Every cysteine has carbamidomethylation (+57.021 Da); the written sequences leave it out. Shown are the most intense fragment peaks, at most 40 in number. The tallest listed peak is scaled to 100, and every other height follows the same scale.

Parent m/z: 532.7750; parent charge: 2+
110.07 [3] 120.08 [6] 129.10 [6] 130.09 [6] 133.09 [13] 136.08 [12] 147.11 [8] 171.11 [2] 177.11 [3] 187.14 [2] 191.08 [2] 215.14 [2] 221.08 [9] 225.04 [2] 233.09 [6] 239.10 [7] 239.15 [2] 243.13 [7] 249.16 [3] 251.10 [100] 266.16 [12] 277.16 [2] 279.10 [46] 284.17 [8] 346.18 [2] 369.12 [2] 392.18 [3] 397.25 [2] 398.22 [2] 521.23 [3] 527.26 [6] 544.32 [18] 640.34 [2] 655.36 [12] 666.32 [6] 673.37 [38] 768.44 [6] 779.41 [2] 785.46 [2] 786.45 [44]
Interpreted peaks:
110.07 → H immonium
120.08 → F immonium
129.10 → y1-H2O
130.09 → y1-NH3
136.08 → Y immonium
147.11 → y1
215.14 → IQ(+0.98)-CO internal
243.13 → IQ(+0.98) internal
249.16 → YI-CO internal
251.10 → a2
266.16 → y2-H2O
277.16 → YI internal
279.10 → b2
284.17 → y2
392.18 → b3
397.25 → y3
398.22 → FLH internal
521.23 → b4
527.26 → Q(+0.98)FLH internal
544.32 → y4
673.37 → y5
786.45 → y6
ID: DYIQ(+0.98)FLHK - 0.99
Calculated mass: 1063.5338 Da; Matched intensity: 80%; Bond coverage: 6 of 7; Protein: Max-like protein X (MLX, Q9UH92); Protein positions: 182-189; Species: Homo sapiens; Residues the ladder does not order: D1-Y2

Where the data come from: The sample was sourced from Homo sapiens. Fragmentation method: HCD.